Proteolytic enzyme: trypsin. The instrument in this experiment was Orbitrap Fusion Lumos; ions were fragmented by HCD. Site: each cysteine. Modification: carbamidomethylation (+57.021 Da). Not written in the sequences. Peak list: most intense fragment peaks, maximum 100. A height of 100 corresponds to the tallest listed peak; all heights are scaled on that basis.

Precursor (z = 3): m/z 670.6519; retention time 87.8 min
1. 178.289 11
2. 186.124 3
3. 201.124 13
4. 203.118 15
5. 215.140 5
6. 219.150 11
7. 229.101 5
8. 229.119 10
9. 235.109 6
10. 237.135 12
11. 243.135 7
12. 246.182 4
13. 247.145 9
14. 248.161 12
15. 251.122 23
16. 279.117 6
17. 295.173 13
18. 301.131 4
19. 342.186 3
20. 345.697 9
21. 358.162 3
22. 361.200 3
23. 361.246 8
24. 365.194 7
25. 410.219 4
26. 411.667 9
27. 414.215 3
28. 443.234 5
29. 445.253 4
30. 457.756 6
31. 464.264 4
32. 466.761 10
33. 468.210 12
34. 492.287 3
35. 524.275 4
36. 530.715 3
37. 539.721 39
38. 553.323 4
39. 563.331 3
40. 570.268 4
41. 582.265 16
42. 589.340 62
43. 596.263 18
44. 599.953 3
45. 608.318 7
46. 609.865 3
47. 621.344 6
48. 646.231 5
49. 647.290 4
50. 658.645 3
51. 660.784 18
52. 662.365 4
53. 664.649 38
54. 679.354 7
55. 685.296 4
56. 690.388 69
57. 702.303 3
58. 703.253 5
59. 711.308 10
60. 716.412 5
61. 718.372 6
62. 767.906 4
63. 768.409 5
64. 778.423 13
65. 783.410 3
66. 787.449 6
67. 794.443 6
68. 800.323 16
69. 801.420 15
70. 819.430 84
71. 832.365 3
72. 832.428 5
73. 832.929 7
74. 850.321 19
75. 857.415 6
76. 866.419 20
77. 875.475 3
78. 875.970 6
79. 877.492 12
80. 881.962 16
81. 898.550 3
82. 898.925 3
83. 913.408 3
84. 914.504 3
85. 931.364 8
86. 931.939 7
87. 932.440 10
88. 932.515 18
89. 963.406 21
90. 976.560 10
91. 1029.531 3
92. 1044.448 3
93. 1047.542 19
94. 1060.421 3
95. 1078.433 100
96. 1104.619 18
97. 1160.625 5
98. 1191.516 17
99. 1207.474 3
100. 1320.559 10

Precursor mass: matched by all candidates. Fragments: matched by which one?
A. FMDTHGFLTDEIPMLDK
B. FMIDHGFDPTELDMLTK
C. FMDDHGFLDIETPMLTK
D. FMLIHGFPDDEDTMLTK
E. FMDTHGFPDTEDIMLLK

Answer C: FMDDHGFLDIETPMLTK.

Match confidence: 0.99
Marked peaks:
* 201.124 = internal LD-CO
* 215.140 = internal LT
* 229.101 = internal PM
* 229.119 = internal LD
* 243.135 = internal IE
* 248.161 = y2
* 251.122 = a2
* 279.117 = b2
* 295.173 = y5²⁺
* 342.186 = internal PML
* 345.697 = y6²⁺
* 358.162 = internal DIE
* 361.246 = y3
* 410.219 = y7²⁺
* 443.234 = internal TPML
* 457.756 = y8-H2O²⁺
* 466.761 = y8²⁺
* 492.287 = y4
* 524.275 = y9²⁺
* 530.715 = b9-H2O²⁺
* 539.721 = b9²⁺
* 589.340 = y5
* 596.263 = b10²⁺
* 646.231 = b5
* 660.784 = b11²⁺
* 664.649 = precursor-H2O³⁺
* 690.388 = y6
* 702.303 = b12-H2O²⁺
* 703.253 = b6
* 711.308 = b12²⁺
* 801.420 = y7-H2O
* 819.430 = y7
* 850.321 = b7
* 857.415 = y15-H2O²⁺
* 866.419 = y15²⁺
* 914.504 = y8-H2O
* 931.939 = y16²⁺
* 932.440 = y16²⁺ M+1
* 932.515 = y8
* 963.406 = b8
* 1029.531 = y9-H2O
* 1047.542 = y9
* 1060.421 = b9-H2O
* 1078.433 = b9
* 1160.625 = y10
* 1191.516 = b10
* 1320.559 = b11